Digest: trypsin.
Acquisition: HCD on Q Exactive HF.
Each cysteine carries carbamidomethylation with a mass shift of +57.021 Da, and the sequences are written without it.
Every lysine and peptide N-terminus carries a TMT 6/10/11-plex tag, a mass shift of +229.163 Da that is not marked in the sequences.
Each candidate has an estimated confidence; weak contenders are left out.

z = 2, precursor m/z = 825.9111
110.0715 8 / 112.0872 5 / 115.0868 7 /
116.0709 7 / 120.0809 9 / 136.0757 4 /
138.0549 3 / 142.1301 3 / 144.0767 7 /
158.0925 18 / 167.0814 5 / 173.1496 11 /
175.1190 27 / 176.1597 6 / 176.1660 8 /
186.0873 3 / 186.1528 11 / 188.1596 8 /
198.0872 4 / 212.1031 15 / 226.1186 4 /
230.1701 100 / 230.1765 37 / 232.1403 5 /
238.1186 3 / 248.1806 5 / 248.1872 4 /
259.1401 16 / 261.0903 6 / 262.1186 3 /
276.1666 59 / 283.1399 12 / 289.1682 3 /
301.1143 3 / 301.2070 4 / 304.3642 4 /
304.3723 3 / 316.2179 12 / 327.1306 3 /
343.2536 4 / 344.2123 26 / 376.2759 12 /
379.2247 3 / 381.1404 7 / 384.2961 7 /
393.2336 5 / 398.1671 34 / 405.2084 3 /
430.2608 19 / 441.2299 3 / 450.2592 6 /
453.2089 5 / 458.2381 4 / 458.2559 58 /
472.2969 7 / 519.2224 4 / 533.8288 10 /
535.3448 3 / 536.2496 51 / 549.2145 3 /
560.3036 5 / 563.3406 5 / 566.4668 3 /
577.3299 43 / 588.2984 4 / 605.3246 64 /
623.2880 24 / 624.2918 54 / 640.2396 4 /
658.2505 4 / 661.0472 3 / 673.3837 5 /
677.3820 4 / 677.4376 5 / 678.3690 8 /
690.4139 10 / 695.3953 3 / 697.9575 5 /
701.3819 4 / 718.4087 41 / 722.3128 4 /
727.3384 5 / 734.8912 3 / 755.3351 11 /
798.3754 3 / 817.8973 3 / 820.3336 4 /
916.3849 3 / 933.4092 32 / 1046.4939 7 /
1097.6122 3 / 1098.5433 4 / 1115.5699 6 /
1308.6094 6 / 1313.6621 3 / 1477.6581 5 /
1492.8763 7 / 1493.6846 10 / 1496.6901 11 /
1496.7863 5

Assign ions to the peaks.
112.0872: imm(R-17); 120.0809: imm(F); 158.0925: y1-17; 175.1190: y1; 186.0873: internal-NA; 212.1031: internal-PN; 230.1701: cleaved tag; 259.1401: y2-17; 261.0903: internal-ME; 262.1186: internal-NF; 276.1666: y2; 283.1399: internal-PNA; 301.1143: internal-NAD; 316.2179: a1; 344.2123: b1; 398.1671: internal-PNAD; 405.2084: y3; 430.2608: a2; 441.2299: b2-17; 458.2559: b2; 519.2224: y4-17; 536.2496: y4; 577.3299: a3; 588.2984: b3-17; 605.3246: b3; 658.2505: internal-PNADME; 690.4139: a4; 701.3819: b4-17; 718.4087: b4; 722.3128: y6; 916.3849: y8-17; 933.4092: y8; 1046.4939: y9; 1098.5433: b8-17; 1115.5699: b8

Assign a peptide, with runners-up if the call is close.
NNFLPNADMETR [almost certain, 99%]

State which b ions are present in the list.
b1, b2, b3, b4 and b8.

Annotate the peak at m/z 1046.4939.
The signal at m/z 1046.4939 corresponds to y9, namely the last 9 residues (LPNADMETR), charge 1+.

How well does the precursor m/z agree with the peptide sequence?
A theoretical m/z of 825.9090 puts the error at +2.5 ppm.

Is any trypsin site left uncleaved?
There are none.